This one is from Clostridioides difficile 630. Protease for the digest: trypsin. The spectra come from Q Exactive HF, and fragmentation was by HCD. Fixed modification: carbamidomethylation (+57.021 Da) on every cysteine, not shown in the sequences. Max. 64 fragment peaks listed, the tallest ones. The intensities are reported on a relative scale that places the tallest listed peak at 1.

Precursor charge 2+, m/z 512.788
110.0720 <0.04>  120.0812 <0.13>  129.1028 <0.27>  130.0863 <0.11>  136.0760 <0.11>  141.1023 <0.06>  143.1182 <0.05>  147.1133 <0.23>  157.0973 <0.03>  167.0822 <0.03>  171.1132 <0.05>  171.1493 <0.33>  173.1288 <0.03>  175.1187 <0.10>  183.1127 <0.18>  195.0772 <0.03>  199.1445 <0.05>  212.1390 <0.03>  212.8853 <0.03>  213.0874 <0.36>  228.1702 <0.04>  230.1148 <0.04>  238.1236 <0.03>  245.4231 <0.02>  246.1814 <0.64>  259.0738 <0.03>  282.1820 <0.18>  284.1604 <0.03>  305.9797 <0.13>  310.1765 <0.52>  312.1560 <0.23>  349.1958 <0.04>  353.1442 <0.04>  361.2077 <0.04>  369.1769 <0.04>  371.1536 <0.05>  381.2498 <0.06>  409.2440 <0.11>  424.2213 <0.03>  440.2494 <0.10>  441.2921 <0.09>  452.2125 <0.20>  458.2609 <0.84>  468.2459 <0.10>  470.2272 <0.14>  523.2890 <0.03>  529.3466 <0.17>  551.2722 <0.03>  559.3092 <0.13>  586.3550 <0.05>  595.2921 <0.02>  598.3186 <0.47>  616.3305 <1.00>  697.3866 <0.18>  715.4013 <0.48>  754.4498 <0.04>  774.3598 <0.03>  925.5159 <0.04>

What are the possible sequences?
(pyro)-QVVVGTPDVK
P(correct): 99%

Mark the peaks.
129.1028,y1-H2O
130.0863,y1-NH3
147.1133,y1
157.0973,internal VG
171.1493,internal VV-CO
183.1127,a2
199.1445,internal VV
213.0874,internal PD
228.1702,y2-H2O
246.1814,y2
282.1820,a3
310.1765,b3
312.1560,internal PDV
349.1958,y7-H2O++
361.2077,y3
371.1536,internal GTPD
381.2498,a4
409.2440,b4
440.2494,y4-H2O
458.2609,y4
559.3092,y5
598.3186,y6-H2O
616.3305,y6
697.3866,y7-H2O
715.4013,y7

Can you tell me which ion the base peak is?
m/z 616.3305 represents y6, namely the last 6 residues (GTPDVK), charge 1+.

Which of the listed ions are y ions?
y1, y2, y3, y4, y5, y6 and y7.

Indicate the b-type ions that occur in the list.
b3 and b4.

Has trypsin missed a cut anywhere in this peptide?
The peptide contains none.